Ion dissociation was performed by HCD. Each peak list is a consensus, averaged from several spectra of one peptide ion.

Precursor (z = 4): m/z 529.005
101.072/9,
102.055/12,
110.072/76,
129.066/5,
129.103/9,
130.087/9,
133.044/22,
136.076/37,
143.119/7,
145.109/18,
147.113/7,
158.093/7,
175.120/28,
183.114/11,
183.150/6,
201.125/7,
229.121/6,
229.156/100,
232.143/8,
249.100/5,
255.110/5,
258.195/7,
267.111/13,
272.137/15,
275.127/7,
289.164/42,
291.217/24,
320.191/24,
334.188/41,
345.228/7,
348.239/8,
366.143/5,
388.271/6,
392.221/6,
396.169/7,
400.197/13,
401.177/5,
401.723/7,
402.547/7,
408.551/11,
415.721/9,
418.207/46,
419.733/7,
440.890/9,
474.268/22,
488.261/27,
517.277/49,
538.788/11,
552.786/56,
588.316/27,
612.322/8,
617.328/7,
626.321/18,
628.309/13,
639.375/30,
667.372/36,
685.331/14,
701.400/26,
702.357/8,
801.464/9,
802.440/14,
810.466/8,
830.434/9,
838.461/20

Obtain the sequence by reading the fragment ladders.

Precursor: m/z 529.005; charge: 4+; neutral mass: 2111.991 Da.

y ladder, read from the C-terminal end, beginning with water plus a proton (19.018):
y1 175.120: +156.102 = R
y2 289.164: +114.044 = N
y3 418.207: +129.043 = E
y4 517.277: +99.070 = V
y6 702.357: +185.080 = possibly A + N, or G + Q
Spacing between the final y ion and MH+: 1410.64 = residues not identified by this step

Stepping through the b ions from the N-terminus, beginning from a proton (1.007):
b1 232.143: +231.136 = S with the terminal +144.10
b2 345.228: +113.085 = L/I
b3 474.268: +129.040 = E
b4 588.316: +114.048 = N
b5 701.400: +113.084 = L/I
b6 838.461: +137.061 = H

Between the cleavages of b 838.461 and y 702.357, by the precursor mass: 573.19 = residues not identified by this step

Together the steps give [iTRAQ4plex]-SLENLH[573.19 Da][185.080 Da]VENR, with each open stretch written as its mass. Each L may be isoleucine.

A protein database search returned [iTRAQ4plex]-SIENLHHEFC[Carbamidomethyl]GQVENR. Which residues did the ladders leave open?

573.19 Da is HEFC[Carbamidomethyl], whose residues add up to 573.201.
185.080 Da is GQ, whose residues add up to 185.080.
The whole peptide comes to 2111.993 Da, against 2111.991 measured.

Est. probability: 0.99
Matched peaks: imm(Q) at 101.072, imm(E) at 102.055, imm(H) at 110.072, imm(C(cam)) at 133.044, intact tag at 145.109, y1-NH3 at 158.093, y1 at 175.120, internal-VE-CO at 201.125, internal-VE at 229.121, b1 at 232.143, internal-HE-H2O at 249.100, internal-HE at 267.111, y2-NH3 at 272.137, internal-HH at 275.127, y2 at 289.164, b2 at 345.228, y3-H2O at 400.197, y3-NH3 at 401.177, y3 at 418.207, b6^2 at 419.733, b3 at 474.268, b7^2 at 488.261, y4 at 517.277, b8^2 at 552.786, b4 at 588.316, b9^2 at 626.321, y5-NH3 at 628.309, y6-NH3 at 685.331, b5 at 701.400, y6 at 702.357, a6 at 810.466, b6 at 838.461